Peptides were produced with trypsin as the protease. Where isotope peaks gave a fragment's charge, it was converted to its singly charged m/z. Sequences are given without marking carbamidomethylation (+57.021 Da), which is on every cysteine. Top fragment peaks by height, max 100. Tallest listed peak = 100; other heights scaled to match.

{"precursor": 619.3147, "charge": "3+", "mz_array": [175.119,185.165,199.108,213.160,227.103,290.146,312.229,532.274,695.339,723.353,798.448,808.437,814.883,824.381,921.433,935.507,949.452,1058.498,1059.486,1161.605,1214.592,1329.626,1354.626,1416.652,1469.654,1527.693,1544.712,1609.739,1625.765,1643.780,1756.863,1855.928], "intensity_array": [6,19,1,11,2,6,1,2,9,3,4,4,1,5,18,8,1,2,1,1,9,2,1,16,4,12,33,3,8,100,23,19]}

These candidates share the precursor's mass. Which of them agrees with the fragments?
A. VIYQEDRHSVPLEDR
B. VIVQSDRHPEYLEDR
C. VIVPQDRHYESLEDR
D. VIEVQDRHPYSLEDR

Option B, VIVQSDRHPEYLEDR. Number of matched b and y ions: 6 for A, 18 for B, 8 for C and 6 for D.

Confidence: confident, 99%
What each peak is: 175.119 y1, 290.146 y2, 532.274 y4, 695.339 y5, 824.381 y6, 921.433 y7, 1058.498 y8, 1214.592 y9, 1329.626 y10, 1416.652 y11, 1544.712 y12, 1643.780 y13, 1756.863 y14, 213.160 b2, 312.229 b3, 798.448 b7, 935.507 b8, 1161.605 b10, 1527.693 y12-NH3, 1625.765 y13-H2O, 185.165 a2, 1855.928 precursor, 199.108 internal PE-CO, 227.103 internal PE